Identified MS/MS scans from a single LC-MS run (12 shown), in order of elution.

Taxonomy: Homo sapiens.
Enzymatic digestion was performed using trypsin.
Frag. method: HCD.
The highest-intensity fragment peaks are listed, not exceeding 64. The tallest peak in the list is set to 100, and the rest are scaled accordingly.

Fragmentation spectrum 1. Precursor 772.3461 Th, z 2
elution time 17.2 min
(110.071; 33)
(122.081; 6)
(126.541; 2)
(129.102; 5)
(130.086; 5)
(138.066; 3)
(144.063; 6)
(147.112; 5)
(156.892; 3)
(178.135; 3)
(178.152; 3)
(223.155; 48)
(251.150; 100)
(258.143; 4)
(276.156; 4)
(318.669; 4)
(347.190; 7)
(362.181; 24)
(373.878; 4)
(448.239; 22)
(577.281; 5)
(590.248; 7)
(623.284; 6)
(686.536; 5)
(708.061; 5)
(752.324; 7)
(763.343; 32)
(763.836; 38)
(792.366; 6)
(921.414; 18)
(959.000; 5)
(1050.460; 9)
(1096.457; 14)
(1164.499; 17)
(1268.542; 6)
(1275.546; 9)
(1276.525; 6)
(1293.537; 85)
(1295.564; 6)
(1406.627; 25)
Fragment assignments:
147.112	y1 +K
276.156	y2 +E
347.190	y3 +A
448.239	y4 +T
577.281	y5 +E
792.366	y7 +SQ
921.414	y8 +E
1050.460	y9 +E
1164.499	y10 +N
1293.537	y11 +E
1406.627	y12 +L
251.150	b2 +HL
623.284	b5 +ENE
752.324	b6 +E
1096.457	b9 +SQE
1268.542	b11 +TA
129.102	y1-H2O
130.086	y1-NH3
258.143	y2-H2O
1275.546	y11-H2O
1276.525	y11-NH3
362.181	b3-H2O
590.248	b10-H2O 2+
223.155	a2
763.343	precursor-H2O 2+
763.836	precursor-NH3 2+
110.071	imm H
Sequence: HLENEESQETAEK, confident
Molecular formula: C62H98N18O28; Precursor error: -1.4 ppm; Matched intensity: 91%; Bonds covered: 11 of 12; Protein match: Protein FAM170A (FAM170A, A1A519); Organism: Homo sapiens

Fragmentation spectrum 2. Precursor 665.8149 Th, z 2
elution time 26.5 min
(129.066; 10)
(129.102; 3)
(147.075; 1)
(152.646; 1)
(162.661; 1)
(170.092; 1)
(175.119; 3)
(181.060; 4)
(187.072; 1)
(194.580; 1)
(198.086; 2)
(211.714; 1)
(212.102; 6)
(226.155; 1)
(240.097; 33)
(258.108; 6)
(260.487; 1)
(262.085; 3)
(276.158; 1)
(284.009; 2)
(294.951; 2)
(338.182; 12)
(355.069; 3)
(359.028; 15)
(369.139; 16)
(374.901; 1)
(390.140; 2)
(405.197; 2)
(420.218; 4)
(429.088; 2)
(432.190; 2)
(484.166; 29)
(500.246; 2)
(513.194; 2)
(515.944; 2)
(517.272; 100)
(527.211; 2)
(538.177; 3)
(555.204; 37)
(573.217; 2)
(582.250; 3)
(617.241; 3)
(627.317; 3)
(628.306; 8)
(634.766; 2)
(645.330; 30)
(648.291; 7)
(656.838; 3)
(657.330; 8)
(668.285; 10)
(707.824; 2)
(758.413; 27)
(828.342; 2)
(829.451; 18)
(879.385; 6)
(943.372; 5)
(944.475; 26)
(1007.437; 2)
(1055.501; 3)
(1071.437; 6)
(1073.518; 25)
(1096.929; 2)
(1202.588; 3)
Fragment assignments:
175.119	y1 +R
420.218	y4 +GST
517.272	y5 +P
645.330	y6 +Q
758.413	y7 +L
829.451	y8 +A
944.475	y9 +D
1073.518	y10 +E
258.108	b2 +[Acetyl]-SQ
573.217	b5 +EDA
500.246	y5-NH3
627.317	y6-H2O
628.306	y6-NH3
1055.501	y10-H2O
240.097	b2-H2O
369.139	b3-H2O
484.166	b4-H2O
555.204	b5-H2O
668.285	b6-H2O
187.072	int DA
Sequence: [Acetyl]-SQEDALQPGSTR, confident
Molecular formula: C53H87N17O23; Precursor error: -0.6 ppm; Matched intensity: 73%; Bonds covered: 8 of 11; Protein match: Protein FAM170A (FAM170A, A1A519); Organism: Homo sapiens

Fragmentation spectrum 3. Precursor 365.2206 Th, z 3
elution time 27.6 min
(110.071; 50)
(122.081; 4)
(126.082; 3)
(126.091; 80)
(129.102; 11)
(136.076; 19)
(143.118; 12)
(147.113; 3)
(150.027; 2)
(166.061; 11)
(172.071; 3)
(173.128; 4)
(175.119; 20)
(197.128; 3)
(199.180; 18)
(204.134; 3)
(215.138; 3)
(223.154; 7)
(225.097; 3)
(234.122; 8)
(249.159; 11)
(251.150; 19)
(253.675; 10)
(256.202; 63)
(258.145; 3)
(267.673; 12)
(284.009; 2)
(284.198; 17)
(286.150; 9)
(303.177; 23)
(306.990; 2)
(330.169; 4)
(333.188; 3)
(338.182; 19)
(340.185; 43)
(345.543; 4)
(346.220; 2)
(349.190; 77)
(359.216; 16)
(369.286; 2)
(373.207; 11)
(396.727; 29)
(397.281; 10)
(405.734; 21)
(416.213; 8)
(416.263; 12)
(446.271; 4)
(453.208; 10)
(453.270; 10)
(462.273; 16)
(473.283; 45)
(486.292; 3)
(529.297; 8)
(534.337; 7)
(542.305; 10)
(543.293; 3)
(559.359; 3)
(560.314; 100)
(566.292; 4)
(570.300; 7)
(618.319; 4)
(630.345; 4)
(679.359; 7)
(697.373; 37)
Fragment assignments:
175.119	y1 +R
303.177	y2 +Q
416.263	y3 +I
473.283	y4 +G
560.314	y5 +S
697.373	y6 +H
349.190	y6 2+
405.734	y7 2+ +I
462.273	y8 2+ +L
284.198	b2 +[Acetyl]-KL
397.281	b3 +I
534.337	b4 +H
267.673	b4 2+
286.150	y2-NH3
542.305	y5-H2O
543.293	y5-NH3
679.359	y6-H2O
340.185	y6-H2O 2+
396.727	y7-H2O 2+
453.270	y8-H2O 2+
143.118	a1
256.202	a2
369.286	a3
359.216	precursor-H2O 3+
223.154	int IH-CO
225.097	int HS
251.150	int IH
258.145	int SGI
338.182	int IHS
110.071	imm H
Sequence: [Acetyl]-KLIHSGIQR, fairly confident
Molecular formula: C48H84N16O13; Precursor error: -0.4 ppm; Matched intensity: 72%; Bonds covered: 8 of 8; Protein match: Protein FAM170A (FAM170A, A1A519); Organism: Homo sapiens

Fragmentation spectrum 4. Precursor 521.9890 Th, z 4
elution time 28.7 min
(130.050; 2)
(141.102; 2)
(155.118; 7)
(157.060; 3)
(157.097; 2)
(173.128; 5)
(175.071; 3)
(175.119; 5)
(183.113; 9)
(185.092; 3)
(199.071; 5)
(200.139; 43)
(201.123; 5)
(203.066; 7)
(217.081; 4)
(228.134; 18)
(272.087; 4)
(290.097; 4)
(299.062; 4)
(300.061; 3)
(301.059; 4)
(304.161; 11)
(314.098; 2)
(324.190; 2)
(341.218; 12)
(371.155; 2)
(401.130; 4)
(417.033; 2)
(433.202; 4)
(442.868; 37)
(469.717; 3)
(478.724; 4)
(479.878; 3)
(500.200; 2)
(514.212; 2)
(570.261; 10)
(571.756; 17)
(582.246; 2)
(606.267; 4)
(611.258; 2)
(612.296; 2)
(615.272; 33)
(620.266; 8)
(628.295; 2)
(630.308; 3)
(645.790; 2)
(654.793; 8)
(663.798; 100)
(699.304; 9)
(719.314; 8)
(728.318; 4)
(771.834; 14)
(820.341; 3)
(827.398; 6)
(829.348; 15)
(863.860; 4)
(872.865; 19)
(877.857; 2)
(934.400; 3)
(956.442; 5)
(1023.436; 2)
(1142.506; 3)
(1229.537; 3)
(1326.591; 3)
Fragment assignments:
175.119	y1 +R
304.161	y2 +E
433.202	y3 +E
570.261	y4 +H
699.304	y5 +E
827.398	y6 +K
956.442	y7 +E
478.724	y7 2+
1142.506	y9 +GE
571.756	y9 2+
1229.537	y10 +S
615.272	y10 2+
1326.591	y11 +P
663.798	y11 2+
442.868	y11 3+
728.318	y12 2+ +E
771.834	y13 2+ +S
829.348	y14 2+ +D
872.865	y15 2+ +S
582.246	y15 3+
228.134	b2 +NL
341.218	b3 +L
630.308	b6 +SDS
469.717	y7-H2O 2+
606.267	y10-H2O 2+
654.793	y11-H2O 2+
719.314	y12-H2O 2+
820.341	y14-H2O 2+
863.860	y15-H2O 2+
324.190	b3-NH3
612.296	b6-H2O
200.139	a2
157.097	int PS-CO
173.128	int LS-CO
175.071	int SD-CO
183.113	int LS-H2O
185.092	int PS
199.071	int SE-H2O
201.123	int LS
203.066	int SD
217.081	int SE
272.087	int SDS-H2O
290.097	int SDS
371.155	int EPSG
500.200	int PSGEE
628.295	int PSGEEK
Sequence: NLLSDSEPSGEEKEHEER, confident
Molecular formula: C84H133N25O37; Precursor error: -1.2 ppm; Matched intensity: 89%; Bonds covered: 15 of 17; Protein match: Protein FAM170A (FAM170A, A1A519); Organism: Homo sapiens

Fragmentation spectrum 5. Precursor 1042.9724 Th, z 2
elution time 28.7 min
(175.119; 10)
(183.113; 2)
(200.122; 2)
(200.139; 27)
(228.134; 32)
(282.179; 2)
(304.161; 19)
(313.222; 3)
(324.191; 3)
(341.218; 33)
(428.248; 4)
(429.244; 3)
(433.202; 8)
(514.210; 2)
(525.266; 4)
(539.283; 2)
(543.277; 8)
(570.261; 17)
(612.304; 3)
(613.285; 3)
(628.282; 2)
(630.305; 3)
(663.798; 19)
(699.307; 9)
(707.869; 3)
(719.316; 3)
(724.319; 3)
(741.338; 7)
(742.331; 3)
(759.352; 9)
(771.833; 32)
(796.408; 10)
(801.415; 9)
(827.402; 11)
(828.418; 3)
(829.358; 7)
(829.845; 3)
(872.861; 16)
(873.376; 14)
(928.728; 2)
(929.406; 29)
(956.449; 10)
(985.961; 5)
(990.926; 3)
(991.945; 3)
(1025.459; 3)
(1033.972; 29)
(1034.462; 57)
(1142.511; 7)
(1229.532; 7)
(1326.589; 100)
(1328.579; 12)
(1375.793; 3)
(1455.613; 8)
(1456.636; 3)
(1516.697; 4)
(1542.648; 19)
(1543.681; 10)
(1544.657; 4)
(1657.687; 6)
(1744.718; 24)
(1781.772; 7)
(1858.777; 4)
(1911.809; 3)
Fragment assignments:
175.119	y1 +R
304.161	y2 +E
433.202	y3 +E
570.261	y4 +H
699.307	y5 +E
827.402	y6 +K
956.449	y7 +E
1142.511	y9 +GE
1229.532	y10 +S
1326.589	y11 +P
663.798	y11 2+
1455.613	y12 +E
1542.648	y13 +S
771.833	y13 2+
1657.687	y14 +D
829.358	y14 2+
1744.718	y15 +S
872.861	y15 2+
929.406	y16 2+ +L
985.961	y17 2+ +L
228.134	b2 +NL
341.218	b3 +L
428.248	b4 +S
543.277	b5 +D
630.305	b6 +S
759.352	b7 +E
1781.772	b16
719.316	y12-H2O 2+
324.191	b3-NH3
525.266	b5-H2O
612.304	b6-H2O
613.285	b6-NH3
741.338	b7-H2O
742.331	b7-NH3
200.139	a2
313.222	a3
1033.972	precursor-H2O 2+
1034.462	precursor-NH3 2+
Sequence: NLLSDSEPSGEEKEHEER, confident
Molecular formula: C84H133N25O37; Precursor error: +0.4 ppm; Matched intensity: 84%; Bonds covered: 16 of 17; Protein match: Protein FAM170A (FAM170A, A1A519); Organism: Homo sapiens

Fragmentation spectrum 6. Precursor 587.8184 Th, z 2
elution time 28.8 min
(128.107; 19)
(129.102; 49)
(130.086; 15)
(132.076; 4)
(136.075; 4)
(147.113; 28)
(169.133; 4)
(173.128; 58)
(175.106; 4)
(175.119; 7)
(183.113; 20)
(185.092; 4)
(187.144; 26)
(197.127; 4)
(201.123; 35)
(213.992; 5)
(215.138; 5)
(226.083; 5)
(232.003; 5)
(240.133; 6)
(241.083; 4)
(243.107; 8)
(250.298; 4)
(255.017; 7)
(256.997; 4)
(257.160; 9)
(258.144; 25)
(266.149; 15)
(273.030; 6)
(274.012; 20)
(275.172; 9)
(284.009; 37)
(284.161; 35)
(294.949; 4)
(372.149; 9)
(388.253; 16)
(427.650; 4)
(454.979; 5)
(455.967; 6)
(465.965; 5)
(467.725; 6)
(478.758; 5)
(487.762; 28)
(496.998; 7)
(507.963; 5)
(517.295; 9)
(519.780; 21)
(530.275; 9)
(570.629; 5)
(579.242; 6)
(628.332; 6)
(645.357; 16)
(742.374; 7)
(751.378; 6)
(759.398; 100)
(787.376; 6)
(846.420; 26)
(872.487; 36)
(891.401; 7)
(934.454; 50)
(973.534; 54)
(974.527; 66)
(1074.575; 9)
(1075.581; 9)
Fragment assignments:
147.113	y1 +K
275.172	y2 +Q
388.253	y3 +I
517.295	y4 +E
645.357	y5 +Q
759.398	y6 +N
872.487	y7 +I
973.534	y8 +T
1074.575	y9 +T
201.123	b2 +VT
129.102	y1-H2O
130.086	y1-NH3
257.160	y2-H2O
258.144	y2-NH3
628.332	y5-NH3
742.374	y6-NH3
478.758	y8-NH3 2+
183.113	b2-H2O
284.161	b3-H2O
173.128	a2
187.144	int TI-CO
197.127	int TI-H2O
215.138	int TI
243.107	int NQ
372.149	int NQE
1075.581	y9 isotope
Sequence: VTTINQEIQK as its M+1 isotope, fairly confident
Molecular formula: C50H88N14O18; Matched intensity: 58%; Bonds covered: 9 of 9; Protein match: Kinetochore protein Nuf2 (NUF2, Q9BZD4); Organism: Homo sapiens

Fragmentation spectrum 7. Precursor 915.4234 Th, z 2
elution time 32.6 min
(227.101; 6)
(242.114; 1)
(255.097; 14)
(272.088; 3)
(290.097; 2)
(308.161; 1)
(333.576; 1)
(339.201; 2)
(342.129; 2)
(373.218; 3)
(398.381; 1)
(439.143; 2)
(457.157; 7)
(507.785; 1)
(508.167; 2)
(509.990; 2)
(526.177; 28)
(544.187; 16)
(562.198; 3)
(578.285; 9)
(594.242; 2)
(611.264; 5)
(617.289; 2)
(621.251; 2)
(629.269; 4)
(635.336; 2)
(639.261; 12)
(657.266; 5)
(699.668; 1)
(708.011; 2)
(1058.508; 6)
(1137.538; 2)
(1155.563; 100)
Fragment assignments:
373.218	y3 +TPR
617.289	y5 +ED
1058.508	y10
1155.563	y11 +P
578.285	y11 2+
562.198	b5
255.097	b2-H2O
342.129	b3-H2O
457.157	b4-H2O
544.187	b5-H2O
657.266	b6-H2O
242.114	int PGS
272.088	int SDS-H2O
290.097	int SDS
Sequence: [Acetyl]-TESDSLPGSPTVEDTPR, fairly confident
Molecular formula: C75H120N20O33; Precursor error: -0.2 ppm; Matched intensity: 69%; Bonds covered: 5 of 16; Protein match: Protein FAM170A (FAM170A, A1A519); Organism: Homo sapiens

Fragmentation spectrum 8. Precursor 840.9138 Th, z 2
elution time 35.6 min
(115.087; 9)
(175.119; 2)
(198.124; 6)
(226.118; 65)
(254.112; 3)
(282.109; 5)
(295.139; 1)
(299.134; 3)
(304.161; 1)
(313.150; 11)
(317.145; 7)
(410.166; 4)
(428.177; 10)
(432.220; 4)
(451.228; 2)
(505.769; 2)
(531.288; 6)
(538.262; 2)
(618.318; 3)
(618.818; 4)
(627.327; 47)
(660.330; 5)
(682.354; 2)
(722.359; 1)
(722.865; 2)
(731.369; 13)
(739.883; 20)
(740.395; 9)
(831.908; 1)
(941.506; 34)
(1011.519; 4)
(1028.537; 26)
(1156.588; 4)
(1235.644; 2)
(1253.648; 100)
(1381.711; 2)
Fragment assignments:
175.119	y1 +R
304.161	y2 +E
432.220	y3 +Q
531.288	y4 +V
660.330	y5 +Q[Deamidated]
731.369	y6 +A
941.506	y8 +PL
1028.537	y9 +S
1156.588	y10 +Q
1253.648	y11 +P
627.327	y11 2+
1381.711	y12 +Q
739.883	y13 2+ +P
428.177	b4
1011.519	y9-NH3
505.769	y9-H2O 2+
1235.644	y11-H2O
618.318	y11-H2O 2+
618.818	y11-NH3 2+
682.354	y12-H2O 2+
282.109	b3-H2O
410.166	b4-H2O
831.908	precursor-H2O 2+
198.124	int PQ-CO
226.118	int PQ
295.139	int SPQ-H2O
313.150	int SPQ
451.228	int PQPQ
538.262	int PQPQS
Sequence: DSPQPQSPLAQ[Deamidated]VQER, confident
Molecular formula: C70H113N21O27; Precursor error: +0.9 ppm; Matched intensity: 92%; Bonds covered: 12 of 14; Protein match: Protein FAM170A (FAM170A, A1A519); Organism: Homo sapiens

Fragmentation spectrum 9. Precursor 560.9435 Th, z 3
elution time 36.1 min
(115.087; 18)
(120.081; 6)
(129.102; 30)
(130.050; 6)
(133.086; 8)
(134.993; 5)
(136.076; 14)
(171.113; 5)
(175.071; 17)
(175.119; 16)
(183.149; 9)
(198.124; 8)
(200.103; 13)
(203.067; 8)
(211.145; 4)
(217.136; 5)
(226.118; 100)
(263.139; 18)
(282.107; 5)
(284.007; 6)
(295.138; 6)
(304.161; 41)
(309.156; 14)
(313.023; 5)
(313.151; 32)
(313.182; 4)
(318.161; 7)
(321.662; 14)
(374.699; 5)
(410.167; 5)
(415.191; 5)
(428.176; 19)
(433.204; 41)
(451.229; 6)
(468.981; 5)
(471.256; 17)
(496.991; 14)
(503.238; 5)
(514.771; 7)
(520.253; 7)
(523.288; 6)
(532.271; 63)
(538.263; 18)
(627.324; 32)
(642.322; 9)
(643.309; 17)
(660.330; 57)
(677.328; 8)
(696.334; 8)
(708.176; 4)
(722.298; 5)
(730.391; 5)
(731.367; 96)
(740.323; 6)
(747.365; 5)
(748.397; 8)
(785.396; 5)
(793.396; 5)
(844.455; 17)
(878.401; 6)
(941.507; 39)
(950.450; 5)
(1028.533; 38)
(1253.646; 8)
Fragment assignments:
175.119	y1 +R
304.161	y2 +E
433.204	y3 +Q[Deamidated]
532.271	y4 +V
660.330	y5 +Q
731.367	y6 +A
844.455	y7 +L
941.507	y8 +P
471.256	y8 2+
1028.533	y9 +S
514.771	y9 2+
1253.646	y11 +PQ
627.324	y11 2+
203.067	b2 +DS
428.176	b4 +PQ
740.323	b7 +PQS
950.450	b9 +PL
415.191	y3-H2O
642.322	y5-H2O
643.309	y5-NH3
321.662	y5-H2O 2+
282.107	b3-H2O
410.167	b4-H2O
175.071	a2
183.149	int PL-CO
198.124	int PQ-CO
200.103	int AQ
211.145	int PL
226.118	int PQ
295.138	int SPQ-H2O
313.151	int SPQ
451.229	int PQPQ
523.288	int PQSPL
538.263	int PQPQS
Sequence: DSPQPQSPLAQVQ[Deamidated]ER, confident
Molecular formula: C70H113N21O27; Precursor error: -1.7 ppm; Matched intensity: 76%; Bonds covered: 11 of 14; Protein match: Protein FAM170A (FAM170A, A1A519); Organism: Homo sapiens

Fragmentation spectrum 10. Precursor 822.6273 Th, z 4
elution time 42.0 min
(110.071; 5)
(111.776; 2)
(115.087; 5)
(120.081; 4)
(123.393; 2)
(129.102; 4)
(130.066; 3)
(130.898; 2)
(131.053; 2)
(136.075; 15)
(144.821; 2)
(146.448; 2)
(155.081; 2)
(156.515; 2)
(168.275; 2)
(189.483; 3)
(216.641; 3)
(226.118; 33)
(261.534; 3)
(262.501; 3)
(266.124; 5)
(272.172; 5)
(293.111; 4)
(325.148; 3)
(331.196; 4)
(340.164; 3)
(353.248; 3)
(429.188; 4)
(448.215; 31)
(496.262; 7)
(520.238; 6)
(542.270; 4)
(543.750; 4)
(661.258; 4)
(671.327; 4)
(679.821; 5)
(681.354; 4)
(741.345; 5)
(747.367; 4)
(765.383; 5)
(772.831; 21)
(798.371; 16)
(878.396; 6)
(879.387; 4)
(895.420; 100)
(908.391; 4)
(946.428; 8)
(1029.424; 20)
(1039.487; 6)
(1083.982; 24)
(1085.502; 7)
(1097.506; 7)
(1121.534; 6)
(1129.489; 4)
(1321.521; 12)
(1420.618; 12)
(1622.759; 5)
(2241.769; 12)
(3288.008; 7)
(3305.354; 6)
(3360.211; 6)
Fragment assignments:
272.172	y2 +PR
496.262	y4 +SH
741.345	y6 +NM
798.371	y7 +G
895.420	y8 +P
448.215	y8 2+
266.124	b2 +HQ
429.188	b3 +Y
542.270	b4 +I
1029.424	b8
1321.521	b10 +YE
1083.982	b17 2+
878.396	y8-NH3
1039.487	y18-NH3 2+
155.081	int PG
226.118	int PQ
293.111	int EY
520.238	int YINE
110.071	imm H
120.081	imm F
136.075	imm Y
Sequence: HQYINEDEYEVNLKDFEPQPGNMSHPR as its M+1 isotope, fairly confident
Molecular formula: C143H208N40O48S; Matched intensity: 62%; Bonds covered: 11 of 26; Protein match: Ubiquitin carboxyl-terminal hydrolase 7 (USP7, Q93009); Organism: Homo sapiens

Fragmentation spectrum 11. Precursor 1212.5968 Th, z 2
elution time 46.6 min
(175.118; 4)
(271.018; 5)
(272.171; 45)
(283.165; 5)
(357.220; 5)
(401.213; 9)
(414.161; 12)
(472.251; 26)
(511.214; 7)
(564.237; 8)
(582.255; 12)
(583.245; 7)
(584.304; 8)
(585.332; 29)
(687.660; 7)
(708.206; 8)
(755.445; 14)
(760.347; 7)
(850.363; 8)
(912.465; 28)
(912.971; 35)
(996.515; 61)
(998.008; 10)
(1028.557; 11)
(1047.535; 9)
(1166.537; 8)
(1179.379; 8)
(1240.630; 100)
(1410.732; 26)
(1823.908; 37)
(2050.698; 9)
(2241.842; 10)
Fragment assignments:
175.118	y1 +R
272.171	y2 +P
401.213	y3 +E
472.251	y4 +A
585.332	y5 +I
755.445	y7 +GI
1028.557	y9 +SW
1240.630	y11 +PD
1410.732	y13 +GL
1823.908	y17
912.465	y17 2+
996.515	y19 2+ +PA
414.161	b4-H2O
511.214	b5-H2O
582.255	b6-H2O
1166.537	b12-NH3
584.304	int PSTQGL
912.971	y17 2+ isotope
Sequence: ESNTPAPSTQGLPDSWGIIAEPR as its M+1 isotope, fairly confident
Molecular formula: C105H163N29O37; Matched intensity: 81%; Bonds covered: 11 of 22; Protein match: Insulin receptor substrate 4 (IRS4, O14654); Organism: Homo sapiens

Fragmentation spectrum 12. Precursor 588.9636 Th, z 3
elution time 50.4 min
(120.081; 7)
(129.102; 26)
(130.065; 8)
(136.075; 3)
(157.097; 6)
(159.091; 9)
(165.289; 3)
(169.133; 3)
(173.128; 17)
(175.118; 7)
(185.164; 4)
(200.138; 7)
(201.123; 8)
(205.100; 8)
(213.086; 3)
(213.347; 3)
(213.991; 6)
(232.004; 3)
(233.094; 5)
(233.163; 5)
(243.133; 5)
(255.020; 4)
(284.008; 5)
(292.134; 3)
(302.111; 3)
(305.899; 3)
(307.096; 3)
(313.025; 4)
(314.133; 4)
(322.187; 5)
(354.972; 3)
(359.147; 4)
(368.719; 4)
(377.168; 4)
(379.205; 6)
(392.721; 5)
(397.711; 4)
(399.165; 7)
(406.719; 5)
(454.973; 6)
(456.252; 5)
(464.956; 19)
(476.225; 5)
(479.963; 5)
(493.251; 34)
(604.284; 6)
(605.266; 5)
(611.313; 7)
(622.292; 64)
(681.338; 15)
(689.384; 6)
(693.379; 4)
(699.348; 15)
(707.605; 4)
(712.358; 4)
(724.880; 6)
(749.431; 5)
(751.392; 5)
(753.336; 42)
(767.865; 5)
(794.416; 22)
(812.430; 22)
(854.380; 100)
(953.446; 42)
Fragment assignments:
175.118	y1 +R
322.187	y2 +F
379.205	y3 +G
493.251	y4 +N
622.292	y5 +E
753.336	y6 +M
377.168	y6 2+
854.380	y7 +T
953.446	y8 +V
200.138	b2 +AK
699.348	b6
812.430	b7 +L
406.719	b7 2+
456.252	b8 2+ +V
476.225	y4-NH3
604.284	y5-H2O
605.266	y5-NH3
681.338	b6-H2O
794.416	b7-H2O
397.711	b7-H2O 2+
173.128	int VT-CO
201.123	int VT
205.100	int TM-CO
213.086	int PD
233.094	int TM
302.111	int DW
314.133	int TPD
399.165	int PDW
611.313	int PDWLV
120.081	imm F
159.091	imm W
Sequence: AKTPDWLVTMENGFR, confident
Molecular formula: C79H121N21O23S; Precursor error: +1.4 ppm; Matched intensity: 73%; Bonds covered: 10 of 14; Protein match: Protein FAM170A (FAM170A, A1A519); Organism: Homo sapiens